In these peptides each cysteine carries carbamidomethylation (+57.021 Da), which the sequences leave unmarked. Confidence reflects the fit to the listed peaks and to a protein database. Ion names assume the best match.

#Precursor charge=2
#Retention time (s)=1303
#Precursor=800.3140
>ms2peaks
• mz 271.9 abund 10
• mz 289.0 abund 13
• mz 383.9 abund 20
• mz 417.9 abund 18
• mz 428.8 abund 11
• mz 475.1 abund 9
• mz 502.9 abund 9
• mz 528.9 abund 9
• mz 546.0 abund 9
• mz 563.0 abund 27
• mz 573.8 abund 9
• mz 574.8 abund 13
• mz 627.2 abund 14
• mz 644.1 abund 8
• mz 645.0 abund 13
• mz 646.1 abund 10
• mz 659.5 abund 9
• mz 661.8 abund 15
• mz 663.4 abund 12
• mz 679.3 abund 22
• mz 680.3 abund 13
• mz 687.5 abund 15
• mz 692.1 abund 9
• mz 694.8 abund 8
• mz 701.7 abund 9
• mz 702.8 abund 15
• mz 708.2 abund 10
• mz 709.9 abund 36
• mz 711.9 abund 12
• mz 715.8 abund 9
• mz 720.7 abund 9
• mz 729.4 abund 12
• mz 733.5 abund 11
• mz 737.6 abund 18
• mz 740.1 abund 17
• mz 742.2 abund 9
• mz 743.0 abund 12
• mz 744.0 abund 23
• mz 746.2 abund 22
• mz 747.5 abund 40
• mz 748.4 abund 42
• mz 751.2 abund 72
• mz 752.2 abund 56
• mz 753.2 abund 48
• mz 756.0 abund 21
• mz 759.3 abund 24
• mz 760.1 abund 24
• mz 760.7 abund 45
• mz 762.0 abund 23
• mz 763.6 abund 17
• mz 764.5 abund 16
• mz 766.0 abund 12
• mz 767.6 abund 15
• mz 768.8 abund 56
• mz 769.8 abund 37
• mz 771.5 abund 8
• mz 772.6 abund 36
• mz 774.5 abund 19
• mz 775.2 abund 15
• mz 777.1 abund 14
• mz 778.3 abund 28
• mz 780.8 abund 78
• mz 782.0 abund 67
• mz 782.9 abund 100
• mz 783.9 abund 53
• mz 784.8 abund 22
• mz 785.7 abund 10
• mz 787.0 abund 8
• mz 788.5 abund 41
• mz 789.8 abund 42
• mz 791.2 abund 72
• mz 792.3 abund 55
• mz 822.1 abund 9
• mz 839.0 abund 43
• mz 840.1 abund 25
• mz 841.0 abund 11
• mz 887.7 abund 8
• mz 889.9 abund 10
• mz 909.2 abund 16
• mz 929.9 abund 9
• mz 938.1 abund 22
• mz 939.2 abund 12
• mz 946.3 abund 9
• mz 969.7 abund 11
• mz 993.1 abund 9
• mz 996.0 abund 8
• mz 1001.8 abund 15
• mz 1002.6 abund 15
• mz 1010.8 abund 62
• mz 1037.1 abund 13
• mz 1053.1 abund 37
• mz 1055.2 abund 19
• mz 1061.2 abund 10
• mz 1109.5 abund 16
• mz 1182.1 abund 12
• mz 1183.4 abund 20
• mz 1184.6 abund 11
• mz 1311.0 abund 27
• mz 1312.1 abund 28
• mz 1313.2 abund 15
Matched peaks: 417.9 b3; 528.9 b4-H2O; 546.0 y5-NH3; 563.0 y5; 645.0 b5-NH3; 661.8 b5; 709.9 y6; 743.0 b6-H2O; 744.0 b6-NH3; 791.2 prec-H2O^2; 839.0 y7; 840.1 y7 13C; 938.1 y8; 939.2 y8 13C; 1037.1 b8; 1053.1 y9; 1182.1 y10; 1311.0 y11
Rank 1: CQEEDVEM(ox)TEDAK (secure)
Theoretical neutral mass: 1598.6076 Da | Matched intensity: 19% | Bond coverage: 7 of 12 | Measured neutral mass: 1598.613 Da

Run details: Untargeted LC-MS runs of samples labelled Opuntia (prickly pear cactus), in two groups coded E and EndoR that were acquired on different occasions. Proteins were cut into peptides with trypsin. MS2 fragmentation method: CID. Fragment m/z values are accurate only to about 0.5.